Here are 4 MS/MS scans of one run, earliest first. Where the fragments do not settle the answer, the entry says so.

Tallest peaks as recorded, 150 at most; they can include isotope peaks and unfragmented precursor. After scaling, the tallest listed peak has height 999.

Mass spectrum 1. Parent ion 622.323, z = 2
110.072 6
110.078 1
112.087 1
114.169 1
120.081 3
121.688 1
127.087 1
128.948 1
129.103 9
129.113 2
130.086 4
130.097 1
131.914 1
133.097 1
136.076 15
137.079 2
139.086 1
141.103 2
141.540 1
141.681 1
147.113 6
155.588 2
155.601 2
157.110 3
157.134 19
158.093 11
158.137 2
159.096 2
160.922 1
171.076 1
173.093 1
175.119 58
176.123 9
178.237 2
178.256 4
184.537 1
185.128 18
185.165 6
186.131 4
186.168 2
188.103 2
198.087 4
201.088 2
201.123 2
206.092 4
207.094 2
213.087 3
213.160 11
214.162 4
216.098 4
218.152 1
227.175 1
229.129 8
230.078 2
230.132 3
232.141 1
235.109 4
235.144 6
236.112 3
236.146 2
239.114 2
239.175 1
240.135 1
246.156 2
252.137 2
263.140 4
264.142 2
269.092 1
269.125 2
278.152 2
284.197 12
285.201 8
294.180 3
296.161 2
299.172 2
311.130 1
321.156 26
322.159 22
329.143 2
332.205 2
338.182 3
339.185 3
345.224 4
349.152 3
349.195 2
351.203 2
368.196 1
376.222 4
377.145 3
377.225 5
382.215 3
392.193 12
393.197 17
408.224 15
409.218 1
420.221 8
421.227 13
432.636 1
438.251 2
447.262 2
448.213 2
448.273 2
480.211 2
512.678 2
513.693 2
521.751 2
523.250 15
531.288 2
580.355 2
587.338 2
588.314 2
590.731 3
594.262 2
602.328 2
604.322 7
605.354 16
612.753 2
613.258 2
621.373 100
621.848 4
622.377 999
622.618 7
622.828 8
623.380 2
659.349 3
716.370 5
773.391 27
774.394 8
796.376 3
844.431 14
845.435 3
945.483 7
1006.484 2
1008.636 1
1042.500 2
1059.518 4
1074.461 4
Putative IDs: no confident match

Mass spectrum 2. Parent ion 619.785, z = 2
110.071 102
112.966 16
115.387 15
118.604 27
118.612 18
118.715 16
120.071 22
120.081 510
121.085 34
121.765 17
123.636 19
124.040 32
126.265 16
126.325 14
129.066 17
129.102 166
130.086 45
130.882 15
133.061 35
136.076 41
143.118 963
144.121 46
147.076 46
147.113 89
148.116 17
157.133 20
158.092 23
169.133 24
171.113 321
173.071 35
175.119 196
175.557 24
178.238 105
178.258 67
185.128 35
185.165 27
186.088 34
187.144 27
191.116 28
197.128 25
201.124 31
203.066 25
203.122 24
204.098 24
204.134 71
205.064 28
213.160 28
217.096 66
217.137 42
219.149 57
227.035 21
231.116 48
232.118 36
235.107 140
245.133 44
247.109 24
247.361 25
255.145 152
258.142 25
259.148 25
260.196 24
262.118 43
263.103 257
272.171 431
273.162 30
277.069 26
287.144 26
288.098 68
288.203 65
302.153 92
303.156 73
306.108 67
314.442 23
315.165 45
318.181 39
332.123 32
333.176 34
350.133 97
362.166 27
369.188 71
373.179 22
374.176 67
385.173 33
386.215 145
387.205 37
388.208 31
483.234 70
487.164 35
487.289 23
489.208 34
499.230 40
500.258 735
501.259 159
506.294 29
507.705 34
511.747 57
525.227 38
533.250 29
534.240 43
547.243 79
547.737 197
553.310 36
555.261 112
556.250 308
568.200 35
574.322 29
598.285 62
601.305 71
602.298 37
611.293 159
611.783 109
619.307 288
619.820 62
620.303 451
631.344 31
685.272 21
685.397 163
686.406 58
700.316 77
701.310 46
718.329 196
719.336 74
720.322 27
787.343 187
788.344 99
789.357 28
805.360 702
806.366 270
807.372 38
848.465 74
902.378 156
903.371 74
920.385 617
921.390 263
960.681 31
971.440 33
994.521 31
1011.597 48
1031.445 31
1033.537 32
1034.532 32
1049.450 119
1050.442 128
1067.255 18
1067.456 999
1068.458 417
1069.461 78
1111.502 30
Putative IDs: unassigned

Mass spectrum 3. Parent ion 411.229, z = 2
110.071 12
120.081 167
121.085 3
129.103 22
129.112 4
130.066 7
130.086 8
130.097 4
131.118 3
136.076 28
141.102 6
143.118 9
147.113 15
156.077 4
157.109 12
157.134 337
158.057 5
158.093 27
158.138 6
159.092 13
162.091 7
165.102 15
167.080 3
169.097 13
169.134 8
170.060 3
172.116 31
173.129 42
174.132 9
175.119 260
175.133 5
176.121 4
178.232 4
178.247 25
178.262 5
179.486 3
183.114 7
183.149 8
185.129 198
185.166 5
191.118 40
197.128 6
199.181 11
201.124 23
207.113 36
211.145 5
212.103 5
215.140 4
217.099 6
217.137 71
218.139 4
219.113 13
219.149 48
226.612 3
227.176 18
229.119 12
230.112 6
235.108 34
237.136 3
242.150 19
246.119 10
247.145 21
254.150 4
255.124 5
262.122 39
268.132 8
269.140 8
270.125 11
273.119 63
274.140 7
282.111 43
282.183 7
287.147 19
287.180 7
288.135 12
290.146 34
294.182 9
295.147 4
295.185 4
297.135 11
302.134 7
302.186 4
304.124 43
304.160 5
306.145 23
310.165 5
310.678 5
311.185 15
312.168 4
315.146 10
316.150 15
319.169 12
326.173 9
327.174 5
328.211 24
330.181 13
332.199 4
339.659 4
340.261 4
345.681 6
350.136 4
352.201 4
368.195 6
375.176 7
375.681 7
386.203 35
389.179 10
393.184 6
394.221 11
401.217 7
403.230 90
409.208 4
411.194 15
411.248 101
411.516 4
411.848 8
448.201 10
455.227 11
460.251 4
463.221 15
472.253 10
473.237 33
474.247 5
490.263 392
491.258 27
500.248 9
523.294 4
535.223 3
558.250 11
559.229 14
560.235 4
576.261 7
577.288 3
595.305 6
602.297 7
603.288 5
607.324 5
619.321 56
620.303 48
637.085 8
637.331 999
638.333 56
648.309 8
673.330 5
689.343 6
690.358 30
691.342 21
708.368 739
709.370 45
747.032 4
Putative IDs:
- IAFSLDR [confident]
What each peak is: y1 at 175.119 | y2 at 290.146 | y3 at 403.230 | y4 at 490.263 | y5 at 637.331 | y5²⁺ at 319.169 | y6 at 708.368 | b2 at 185.129 | b3 at 332.199 | y1-H2O at 157.109 | y1-NH3 at 158.093 | y2-NH3 at 273.119 | y3-NH3 at 386.203 | y4-H2O at 472.253 | y4-NH3 at 473.237 | y5-H2O at 619.321 | y5-NH3 at 620.303 | y5-H2O²⁺ at 310.165 | y6-H2O at 690.358 | y6-NH3 at 691.342 | y6-H2O²⁺ at 345.681 | b4-H2O at 401.217 | a2 at 157.134 | SL-CO internal at 173.129 | SL-H2O internal at 183.114 | AF-CO internal at 191.118 | SL internal at 201.124 | FS-CO internal at 207.113 | FS-H2O internal at 217.099 | AF internal at 219.113 | LD internal at 229.119 | FS internal at 235.108 | AFS-H2O internal at 288.135 | AFS internal at 306.145 | SLD internal at 316.150 | FSLD internal at 463.221 | Imm-F at 120.081 | Imm-F M+1 at 121.085 | a2 M+1 at 158.138 | SL-CO internal M+1 at 174.132 | y1 M+1 at 176.121 | y5 M+1 at 638.333 | y6 M+1 at 709.370

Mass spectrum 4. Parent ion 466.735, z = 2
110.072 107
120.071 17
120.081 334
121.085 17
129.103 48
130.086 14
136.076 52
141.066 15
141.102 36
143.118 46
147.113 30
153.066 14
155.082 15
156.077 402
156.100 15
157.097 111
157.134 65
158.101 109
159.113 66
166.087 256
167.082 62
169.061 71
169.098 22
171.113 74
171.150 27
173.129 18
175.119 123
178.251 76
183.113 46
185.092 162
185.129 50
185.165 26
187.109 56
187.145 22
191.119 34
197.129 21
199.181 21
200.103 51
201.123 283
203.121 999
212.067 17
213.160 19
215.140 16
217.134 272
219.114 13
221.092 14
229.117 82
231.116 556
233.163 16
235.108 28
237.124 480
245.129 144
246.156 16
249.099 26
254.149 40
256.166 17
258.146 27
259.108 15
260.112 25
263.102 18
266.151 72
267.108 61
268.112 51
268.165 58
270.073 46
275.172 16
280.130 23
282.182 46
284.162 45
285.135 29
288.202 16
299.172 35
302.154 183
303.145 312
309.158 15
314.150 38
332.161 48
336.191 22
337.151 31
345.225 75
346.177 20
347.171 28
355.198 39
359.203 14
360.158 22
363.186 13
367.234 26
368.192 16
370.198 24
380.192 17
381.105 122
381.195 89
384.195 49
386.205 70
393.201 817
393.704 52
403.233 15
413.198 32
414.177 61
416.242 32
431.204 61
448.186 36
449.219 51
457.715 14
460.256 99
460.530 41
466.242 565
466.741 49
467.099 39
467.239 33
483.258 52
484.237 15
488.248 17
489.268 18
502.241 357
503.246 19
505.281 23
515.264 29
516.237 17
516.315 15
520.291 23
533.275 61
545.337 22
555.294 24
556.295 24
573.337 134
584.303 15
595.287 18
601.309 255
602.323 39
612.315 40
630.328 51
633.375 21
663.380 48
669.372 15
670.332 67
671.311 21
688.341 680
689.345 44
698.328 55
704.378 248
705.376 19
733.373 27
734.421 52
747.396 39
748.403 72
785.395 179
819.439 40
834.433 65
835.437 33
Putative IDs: unassigned

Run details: Organism(s): Moorella thermoacetica ATCC 39073. Proteomics of the Moorella thermoacetica-CdS photosynthetic biohybrid system, aiming to clarify electron transport, CO2 fixation and energy production. The sample: strain: ATCC 39073. Peptides were generated by digestion with trypsin. Spectra were acquired by HCD fragmentation; the instrument was Orbitrap Fusion Lumos.